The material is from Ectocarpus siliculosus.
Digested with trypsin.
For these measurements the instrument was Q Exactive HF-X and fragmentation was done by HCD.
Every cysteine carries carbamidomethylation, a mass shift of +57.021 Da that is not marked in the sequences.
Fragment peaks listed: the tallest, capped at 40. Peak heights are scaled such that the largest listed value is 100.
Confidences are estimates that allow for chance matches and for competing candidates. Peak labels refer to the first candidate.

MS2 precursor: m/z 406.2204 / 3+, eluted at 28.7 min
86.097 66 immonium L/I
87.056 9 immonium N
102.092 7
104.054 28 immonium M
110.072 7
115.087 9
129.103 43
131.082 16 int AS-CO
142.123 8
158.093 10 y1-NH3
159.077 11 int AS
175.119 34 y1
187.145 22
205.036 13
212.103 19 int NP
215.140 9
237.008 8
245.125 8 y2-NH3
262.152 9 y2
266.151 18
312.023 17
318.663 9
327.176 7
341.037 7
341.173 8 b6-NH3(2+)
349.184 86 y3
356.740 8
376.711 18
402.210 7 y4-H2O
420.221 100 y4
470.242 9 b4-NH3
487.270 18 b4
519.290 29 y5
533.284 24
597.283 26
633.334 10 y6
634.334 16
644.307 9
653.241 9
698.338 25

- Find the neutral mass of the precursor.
  Subtract 1.00728 from the m/z and multiply the result by 3: 1215.639 Da.

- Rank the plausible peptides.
  - MKLNPNVASSR - near certain

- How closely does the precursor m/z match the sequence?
  Referenced to the computed m/z of 406.2204, the error is 0.0 ppm.

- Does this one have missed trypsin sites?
  Cleavage did not occur after K2; the total is 1.

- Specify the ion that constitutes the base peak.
  m/z 420.221: y4, the last 4 residues (ASSR), charge 1+.